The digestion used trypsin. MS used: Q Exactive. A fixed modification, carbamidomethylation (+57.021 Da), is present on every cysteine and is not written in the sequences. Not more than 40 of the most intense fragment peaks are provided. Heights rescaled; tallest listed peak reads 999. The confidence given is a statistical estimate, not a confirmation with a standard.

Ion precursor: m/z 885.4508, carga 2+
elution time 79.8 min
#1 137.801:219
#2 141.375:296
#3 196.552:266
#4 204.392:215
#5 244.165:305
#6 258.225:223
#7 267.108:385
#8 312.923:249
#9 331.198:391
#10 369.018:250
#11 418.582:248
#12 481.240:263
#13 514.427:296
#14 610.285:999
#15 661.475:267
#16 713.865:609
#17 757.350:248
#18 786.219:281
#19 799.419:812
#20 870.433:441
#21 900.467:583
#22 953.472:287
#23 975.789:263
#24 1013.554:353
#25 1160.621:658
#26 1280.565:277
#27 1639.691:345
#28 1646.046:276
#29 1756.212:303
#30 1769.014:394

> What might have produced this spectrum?
LTEHEFLTPLEESPK
Assignment confidence: firm
Competing matches: n/a

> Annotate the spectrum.
244.165: y2, 267.108: int EH, 331.198: y3, 481.240: b4, 610.285: b5, 713.865: y12++, 757.350: b6, 799.419: y7, 870.433: b7, 900.467: y8, 953.472: b8-H2O, 1013.554: y9, 1160.621: y10